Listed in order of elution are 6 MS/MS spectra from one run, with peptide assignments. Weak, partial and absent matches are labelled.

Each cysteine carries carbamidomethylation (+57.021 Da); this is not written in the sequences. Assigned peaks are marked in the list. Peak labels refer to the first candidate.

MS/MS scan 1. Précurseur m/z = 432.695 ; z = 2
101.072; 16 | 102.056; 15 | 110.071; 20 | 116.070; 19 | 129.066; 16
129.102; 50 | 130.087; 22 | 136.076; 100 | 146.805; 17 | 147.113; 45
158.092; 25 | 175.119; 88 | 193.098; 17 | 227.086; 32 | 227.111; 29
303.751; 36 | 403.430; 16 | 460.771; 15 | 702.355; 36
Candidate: unidentified

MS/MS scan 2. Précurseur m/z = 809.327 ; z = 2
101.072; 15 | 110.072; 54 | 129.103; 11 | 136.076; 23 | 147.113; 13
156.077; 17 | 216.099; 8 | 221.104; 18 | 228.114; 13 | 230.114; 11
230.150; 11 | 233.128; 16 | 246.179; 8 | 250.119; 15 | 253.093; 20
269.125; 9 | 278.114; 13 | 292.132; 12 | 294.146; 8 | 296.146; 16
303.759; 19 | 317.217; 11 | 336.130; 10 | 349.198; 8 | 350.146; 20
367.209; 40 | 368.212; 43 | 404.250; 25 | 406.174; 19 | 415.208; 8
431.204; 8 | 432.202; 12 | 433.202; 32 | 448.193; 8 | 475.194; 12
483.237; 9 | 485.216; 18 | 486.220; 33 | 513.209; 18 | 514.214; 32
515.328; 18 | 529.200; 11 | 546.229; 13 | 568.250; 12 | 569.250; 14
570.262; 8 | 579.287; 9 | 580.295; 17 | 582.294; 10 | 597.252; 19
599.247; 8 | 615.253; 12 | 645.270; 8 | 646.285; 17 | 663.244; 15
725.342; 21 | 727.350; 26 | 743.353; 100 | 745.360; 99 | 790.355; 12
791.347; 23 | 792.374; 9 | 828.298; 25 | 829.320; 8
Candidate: unidentified

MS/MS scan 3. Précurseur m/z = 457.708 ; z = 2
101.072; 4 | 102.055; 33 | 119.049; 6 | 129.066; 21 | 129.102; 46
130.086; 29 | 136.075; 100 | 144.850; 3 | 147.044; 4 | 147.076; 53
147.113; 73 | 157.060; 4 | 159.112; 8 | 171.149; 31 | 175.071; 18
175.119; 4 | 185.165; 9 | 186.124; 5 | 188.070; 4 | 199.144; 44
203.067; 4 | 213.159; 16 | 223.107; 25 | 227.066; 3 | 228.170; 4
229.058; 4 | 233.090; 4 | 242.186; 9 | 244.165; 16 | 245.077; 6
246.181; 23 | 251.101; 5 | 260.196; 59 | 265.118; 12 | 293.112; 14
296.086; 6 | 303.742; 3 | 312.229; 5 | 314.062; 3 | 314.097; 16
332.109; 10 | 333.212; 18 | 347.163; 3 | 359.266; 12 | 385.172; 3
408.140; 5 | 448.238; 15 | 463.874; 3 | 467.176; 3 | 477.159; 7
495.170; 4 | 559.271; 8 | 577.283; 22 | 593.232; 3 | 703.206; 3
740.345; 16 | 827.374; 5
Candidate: no confident match

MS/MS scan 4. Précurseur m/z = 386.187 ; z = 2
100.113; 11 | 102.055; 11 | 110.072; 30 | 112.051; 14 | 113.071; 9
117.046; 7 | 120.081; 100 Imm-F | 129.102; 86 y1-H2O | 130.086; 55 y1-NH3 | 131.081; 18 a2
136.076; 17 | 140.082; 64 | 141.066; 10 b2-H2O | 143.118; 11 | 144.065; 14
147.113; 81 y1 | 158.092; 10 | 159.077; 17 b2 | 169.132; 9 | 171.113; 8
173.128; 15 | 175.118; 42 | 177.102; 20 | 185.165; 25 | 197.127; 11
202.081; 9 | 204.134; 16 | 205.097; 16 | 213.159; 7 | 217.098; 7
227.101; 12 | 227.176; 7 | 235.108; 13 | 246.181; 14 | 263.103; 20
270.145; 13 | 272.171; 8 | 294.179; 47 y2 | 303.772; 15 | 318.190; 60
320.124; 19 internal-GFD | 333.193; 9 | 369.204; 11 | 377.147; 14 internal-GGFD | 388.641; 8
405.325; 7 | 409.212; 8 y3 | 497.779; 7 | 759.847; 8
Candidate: TGGFDFK - tentative, 50%

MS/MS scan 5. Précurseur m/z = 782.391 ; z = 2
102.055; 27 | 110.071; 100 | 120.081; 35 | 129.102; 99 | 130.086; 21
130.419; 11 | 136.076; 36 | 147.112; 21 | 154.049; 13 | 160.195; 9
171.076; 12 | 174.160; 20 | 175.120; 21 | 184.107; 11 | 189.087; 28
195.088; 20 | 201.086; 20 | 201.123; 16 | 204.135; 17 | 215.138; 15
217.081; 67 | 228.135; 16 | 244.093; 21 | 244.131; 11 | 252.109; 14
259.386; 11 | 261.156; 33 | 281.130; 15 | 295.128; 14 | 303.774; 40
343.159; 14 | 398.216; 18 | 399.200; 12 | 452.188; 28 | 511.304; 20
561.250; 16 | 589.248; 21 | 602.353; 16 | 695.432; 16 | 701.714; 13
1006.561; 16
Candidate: unidentified

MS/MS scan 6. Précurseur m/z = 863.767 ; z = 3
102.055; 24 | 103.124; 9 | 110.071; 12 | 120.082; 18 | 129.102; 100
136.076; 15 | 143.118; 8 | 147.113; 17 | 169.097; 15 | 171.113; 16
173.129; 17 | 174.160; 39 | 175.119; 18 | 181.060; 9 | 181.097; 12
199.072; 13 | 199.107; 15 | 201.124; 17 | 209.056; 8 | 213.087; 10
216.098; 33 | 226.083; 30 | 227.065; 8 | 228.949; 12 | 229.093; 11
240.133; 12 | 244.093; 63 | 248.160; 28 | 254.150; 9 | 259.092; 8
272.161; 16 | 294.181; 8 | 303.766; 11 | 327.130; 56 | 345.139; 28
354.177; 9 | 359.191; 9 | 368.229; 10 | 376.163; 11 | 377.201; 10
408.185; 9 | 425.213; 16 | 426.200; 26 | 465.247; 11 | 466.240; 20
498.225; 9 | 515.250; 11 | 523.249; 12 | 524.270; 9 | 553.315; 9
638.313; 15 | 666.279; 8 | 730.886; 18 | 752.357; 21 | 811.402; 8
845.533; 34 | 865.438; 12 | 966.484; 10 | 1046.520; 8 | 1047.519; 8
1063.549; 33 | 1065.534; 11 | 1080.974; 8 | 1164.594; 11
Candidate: unidentified

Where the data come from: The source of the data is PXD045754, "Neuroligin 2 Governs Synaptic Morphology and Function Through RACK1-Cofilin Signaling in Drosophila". Origin (species): Drosophila melanogaster. Recorded for this sample: extract: affinity pull-down. Peptides were produced with trypsin as the protease. Instrument: Q Exactive, HCD.